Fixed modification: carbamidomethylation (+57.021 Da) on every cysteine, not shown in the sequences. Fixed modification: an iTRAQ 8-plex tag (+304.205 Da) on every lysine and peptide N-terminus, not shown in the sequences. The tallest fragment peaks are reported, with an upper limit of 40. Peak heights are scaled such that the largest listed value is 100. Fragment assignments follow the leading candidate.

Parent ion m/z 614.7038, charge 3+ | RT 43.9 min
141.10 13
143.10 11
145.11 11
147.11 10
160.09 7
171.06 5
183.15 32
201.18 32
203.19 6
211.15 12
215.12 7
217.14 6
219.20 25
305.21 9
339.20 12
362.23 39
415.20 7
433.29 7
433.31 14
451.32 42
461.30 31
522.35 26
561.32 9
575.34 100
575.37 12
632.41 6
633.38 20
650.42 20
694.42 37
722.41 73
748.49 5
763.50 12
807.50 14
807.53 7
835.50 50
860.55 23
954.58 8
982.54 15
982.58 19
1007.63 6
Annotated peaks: {"451.32": "y1 +K", "522.35": "y2 +A", "650.42": "y3 +Q", "763.50": "y4 +I", "860.55": "y5 +P", "1007.63": "y6 +F", "362.23": "b1 +G", "461.30": "b2 +V", "575.34": "b3 +N", "722.41": "b4 +F", "835.50": "b5 +L", "982.58": "b6 +F", "633.38": "y3-NH3", "433.31": "a2", "694.42": "a4", "954.58": "a6", "183.15": "PI-CO internal", "211.15": "PI internal", "339.20": "PIQ internal", "305.21": "cleaved tag"}
ID: GVNFLFPIQAK
Assignment confidence: 99%
Monoisotopic mass: 1841.1025 Da | Matched intensity: 73% | Bond coverage: 10 of 10 | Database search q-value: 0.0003 | Protein match: Nucleolar RNA helicase 2 (Ddx21, Q9JIK5) | Measured neutral mass: 1841.090 Da

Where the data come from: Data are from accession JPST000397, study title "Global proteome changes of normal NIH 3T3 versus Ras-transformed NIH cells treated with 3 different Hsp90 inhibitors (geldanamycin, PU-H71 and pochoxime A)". Organism of origin: Mus musculus. Conditions of this sample: material: cultured fibroblast cells; time: 24 h treatment; medium: DMEM with 10% fetal bovine serum; mixed in run: normal NIH-3T3 and Ras-transformed NIH-3T3 cells treated with vehicle (DMSO), geldanamycin, PU-H71 or pochoxime A. Enzyme used for proteolysis: trypsin. Run on TripleTOF 5600.